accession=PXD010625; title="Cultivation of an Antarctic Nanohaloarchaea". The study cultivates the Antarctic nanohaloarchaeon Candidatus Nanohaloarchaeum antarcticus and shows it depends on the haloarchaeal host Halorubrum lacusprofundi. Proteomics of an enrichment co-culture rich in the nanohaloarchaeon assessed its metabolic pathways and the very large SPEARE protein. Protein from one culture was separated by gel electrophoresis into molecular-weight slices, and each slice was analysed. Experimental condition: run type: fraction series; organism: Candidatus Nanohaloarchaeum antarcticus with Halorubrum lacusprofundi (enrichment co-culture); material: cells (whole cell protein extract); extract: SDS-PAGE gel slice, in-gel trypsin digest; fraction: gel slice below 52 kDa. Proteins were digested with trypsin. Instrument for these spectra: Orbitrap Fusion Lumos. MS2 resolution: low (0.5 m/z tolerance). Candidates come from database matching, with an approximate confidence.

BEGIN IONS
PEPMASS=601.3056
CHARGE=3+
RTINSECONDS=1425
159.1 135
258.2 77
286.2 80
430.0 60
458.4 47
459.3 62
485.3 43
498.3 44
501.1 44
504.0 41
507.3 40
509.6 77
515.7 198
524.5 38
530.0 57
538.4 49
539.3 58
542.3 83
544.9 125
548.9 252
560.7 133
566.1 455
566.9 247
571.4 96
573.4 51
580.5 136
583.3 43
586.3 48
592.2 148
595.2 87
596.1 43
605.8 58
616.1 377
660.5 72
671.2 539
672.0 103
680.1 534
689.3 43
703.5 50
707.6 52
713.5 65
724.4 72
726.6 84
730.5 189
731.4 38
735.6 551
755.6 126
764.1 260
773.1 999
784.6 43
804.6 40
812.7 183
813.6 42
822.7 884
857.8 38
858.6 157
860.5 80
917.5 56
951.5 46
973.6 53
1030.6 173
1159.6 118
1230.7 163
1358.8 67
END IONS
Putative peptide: SAVE[Carbamidomethyl]QAEGDKQSNIIR (probable)
Theoretical neutral mass: 1800.8966 Da | Intensity explained: 55% | Neutral mass: 1800.895 Da | Stretches of unproven order: S1-A2, Q11-R16
Assigned peaks: y13(2+) 773.1, y14(2+) 822.7, y12(2+) 680.1, y11(2+) 616.1, y13-H2O(2+) 764.1, y14(3+) 548.9, y9(2+) or y13(3+) 515.7, y6 730.5, y9 1030.6, y11 1230.7, y7 858.6, b11-H2O(2+) or b11-NH3(2+) 592.2, y10(2+) 580.5, b2 159.1, y10 1159.6, y10-H2O(2+) 571.4, b3 258.2, y12 1358.8, y6-NH3 713.5, y8 973.6, y4-NH3 498.3, y6 iso1 731.4